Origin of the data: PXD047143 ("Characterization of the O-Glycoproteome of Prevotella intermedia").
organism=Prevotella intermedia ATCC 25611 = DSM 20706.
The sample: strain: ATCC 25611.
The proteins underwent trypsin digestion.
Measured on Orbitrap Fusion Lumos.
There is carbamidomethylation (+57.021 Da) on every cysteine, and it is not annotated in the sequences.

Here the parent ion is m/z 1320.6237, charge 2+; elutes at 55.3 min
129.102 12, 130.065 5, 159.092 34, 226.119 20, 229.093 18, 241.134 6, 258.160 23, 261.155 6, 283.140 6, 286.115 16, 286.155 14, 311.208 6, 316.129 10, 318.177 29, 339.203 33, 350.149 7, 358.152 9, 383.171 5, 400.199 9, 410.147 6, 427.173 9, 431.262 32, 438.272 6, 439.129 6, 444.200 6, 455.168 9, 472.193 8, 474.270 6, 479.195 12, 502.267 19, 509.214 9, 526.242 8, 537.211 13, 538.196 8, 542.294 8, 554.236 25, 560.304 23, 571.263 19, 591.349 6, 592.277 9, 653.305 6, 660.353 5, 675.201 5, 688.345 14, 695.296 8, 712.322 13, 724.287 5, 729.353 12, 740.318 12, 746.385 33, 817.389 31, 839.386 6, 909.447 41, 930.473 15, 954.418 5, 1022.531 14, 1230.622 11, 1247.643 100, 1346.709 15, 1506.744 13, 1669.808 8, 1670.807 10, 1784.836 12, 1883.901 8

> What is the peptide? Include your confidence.
WVNNGWVDYCVPQIYWEIGNK [99%]

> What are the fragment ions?
261.16 -> y2; 318.18 -> y3; 431.26 -> y4; 560.30 -> y5; 746.39 -> y6; 909.45 -> y7; 1022.53 -> y8; 1247.64 -> y10; 1346.71 -> y11; 1506.74 -> y12; 1669.81 -> y13; 1784.84 -> y14; 1883.90 -> y15; 286.16 -> b2; 400.20 -> b3; 571.26 -> b5; 129.10 -> y1-18; 542.29 -> y5-18; 729.35 -> y6-17; 1230.62 -> y10-17; 383.17 -> b3-17; 554.24 -> b5-17; 740.32 -> b6-17; 839.39 -> b7-17; 954.42 -> b8-17; 258.16 -> a2; 226.12 -> int PQ; 229.09 -> int NN; 286.12 -> int NNG; 316.13 -> int WE; 339.20 -> int PQI; 350.15 -> int YW; 358.15 -> int NGW; 438.27 -> int VPQI; 439.13 -> int DYC; 472.19 -> int NNGW; 479.20 -> int YWE; 502.27 -> int PQIY; 538.20 -> int VDYC; 592.28 -> int IYWE; 688.35 -> int PQIYW; 817.39 -> int PQIYWE; 159.09 -> imm W; 1670.81 -> y13+i

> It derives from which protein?
Uncharacterized protein (CTM46_05845, A0A2D3LK99), residues 289 to 309; the same sequence is also encoded elsewhere (other genes: 13).

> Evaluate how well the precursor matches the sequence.
theoretical_mz=1320.6206; error=+2.3 ppm.

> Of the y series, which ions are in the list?
y2, y3, y4, y5, y6, y7, y8, y10, y11, y12, y13, y14 and y15.

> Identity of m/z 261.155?
m/z 261.155 is due to y2, that is, the last 2 residues (NK), charge 1+.